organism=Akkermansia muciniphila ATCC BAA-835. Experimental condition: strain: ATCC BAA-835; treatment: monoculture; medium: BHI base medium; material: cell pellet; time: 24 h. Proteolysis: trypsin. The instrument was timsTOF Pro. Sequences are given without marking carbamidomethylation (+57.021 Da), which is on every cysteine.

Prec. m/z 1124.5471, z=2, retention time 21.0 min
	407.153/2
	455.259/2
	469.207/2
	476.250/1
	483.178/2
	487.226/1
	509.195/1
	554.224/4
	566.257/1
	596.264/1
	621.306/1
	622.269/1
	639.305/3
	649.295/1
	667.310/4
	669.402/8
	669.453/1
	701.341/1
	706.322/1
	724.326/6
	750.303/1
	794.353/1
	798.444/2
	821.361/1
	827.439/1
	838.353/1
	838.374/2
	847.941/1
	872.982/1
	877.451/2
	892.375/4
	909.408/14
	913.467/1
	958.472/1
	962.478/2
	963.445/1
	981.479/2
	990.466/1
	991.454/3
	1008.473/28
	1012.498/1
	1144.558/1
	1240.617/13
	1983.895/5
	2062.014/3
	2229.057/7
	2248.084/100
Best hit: ADFYGLGNAVPTEDEPGNLIR
Chance of being right: 99%
Error: -0.5 ppm; Share of listed intensity explained: 79%; Organism: Akkermansia muciniphila; Order not shown by the fragments: A1-D2, F3-G5, P11-E13, P16-R21
Interpreted peaks: 2248.084 parent, 1008.473 b10, 909.408 b9, 1240.617 y11, 669.402 y6, 724.326 b7, 667.310 b6, 554.224 b5, 892.375 b9-NH3, 2062.014 y19, 991.454 b10-NH3, 798.444 y7, 838.374 b8, 649.295 b6-H2O, 913.467 y8, 990.466 b10-H2O, 847.941 y16(2+), 706.322 b7-H2O